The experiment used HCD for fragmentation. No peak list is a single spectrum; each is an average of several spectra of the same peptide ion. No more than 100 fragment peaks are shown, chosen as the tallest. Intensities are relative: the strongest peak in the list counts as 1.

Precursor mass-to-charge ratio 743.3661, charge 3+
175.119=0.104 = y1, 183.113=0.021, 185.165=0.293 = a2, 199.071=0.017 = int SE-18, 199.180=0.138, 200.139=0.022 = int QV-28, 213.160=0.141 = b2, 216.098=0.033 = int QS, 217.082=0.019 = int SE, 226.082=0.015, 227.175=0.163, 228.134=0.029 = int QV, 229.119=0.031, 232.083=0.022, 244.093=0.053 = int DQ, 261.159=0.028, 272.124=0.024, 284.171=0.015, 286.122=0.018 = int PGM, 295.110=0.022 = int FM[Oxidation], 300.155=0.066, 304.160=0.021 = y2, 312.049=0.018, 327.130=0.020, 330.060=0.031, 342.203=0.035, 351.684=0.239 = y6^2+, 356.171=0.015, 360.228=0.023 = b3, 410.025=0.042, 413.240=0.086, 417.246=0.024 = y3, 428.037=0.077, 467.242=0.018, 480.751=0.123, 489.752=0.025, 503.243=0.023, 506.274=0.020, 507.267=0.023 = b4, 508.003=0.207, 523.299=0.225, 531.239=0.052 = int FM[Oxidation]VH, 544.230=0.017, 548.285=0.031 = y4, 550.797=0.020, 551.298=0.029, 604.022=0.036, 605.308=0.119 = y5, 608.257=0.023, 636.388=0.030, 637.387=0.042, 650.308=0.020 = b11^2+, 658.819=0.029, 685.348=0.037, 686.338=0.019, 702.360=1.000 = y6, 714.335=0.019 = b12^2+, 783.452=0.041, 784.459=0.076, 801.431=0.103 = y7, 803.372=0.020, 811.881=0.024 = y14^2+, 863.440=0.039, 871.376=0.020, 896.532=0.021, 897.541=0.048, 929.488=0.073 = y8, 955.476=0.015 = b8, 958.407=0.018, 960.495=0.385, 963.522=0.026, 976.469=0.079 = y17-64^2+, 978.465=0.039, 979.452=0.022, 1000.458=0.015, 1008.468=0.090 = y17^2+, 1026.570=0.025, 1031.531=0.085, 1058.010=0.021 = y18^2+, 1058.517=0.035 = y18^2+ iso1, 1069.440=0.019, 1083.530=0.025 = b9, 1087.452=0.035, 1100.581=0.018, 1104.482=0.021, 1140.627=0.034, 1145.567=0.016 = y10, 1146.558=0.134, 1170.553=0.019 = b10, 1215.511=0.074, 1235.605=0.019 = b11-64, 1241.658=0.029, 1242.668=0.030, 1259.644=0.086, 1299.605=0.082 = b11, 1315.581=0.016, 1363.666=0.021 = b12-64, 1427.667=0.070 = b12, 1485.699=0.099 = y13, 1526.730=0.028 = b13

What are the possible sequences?
IVFM[Oxidation]VHPDQSEQVPGMIER, confident

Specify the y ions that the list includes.
y1, y2, y3, y4, y5, y6, y7, y8, y10, y13, y14, y17 and y18.

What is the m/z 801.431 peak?
Peak at m/z 801.431, assigned y7: the last 7 residues (VPGMIER), charge 1+.